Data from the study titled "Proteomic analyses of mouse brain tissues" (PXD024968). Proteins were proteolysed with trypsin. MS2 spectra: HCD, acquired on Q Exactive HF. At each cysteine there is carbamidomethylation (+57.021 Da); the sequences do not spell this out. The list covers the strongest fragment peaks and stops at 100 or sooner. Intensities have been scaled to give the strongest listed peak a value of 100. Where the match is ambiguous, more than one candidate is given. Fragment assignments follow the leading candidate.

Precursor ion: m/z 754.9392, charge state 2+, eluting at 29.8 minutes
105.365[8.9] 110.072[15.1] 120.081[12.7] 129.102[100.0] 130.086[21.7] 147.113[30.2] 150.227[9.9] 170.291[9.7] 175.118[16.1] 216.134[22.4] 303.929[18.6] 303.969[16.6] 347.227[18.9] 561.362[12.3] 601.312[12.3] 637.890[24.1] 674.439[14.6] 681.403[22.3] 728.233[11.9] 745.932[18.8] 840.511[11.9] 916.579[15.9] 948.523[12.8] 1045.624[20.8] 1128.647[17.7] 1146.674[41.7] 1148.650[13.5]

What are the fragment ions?
120.081: F immonium
129.102: y1-H2O
130.086: y1-NH3
147.113: y1
216.134: internal SK
347.227: y3
561.362: y5
637.890: y11 2+
674.439: y6
681.403: y12 2+
745.932: p-H2O 2+
916.579: y8
948.523: b8
1045.624: y9
1128.647: y10-H2O
1146.674: y10

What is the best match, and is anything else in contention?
{"FSKTENKITLSIK": 0.99}

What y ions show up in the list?
y1, y3, y5, y6, y8, y9, y10, y11 and y12.

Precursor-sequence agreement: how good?
That is an error of +1.9 ppm, since the calculated m/z is 754.9378.

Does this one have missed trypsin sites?
The missed-cleavage count is 2, with no cut after K3 and K7.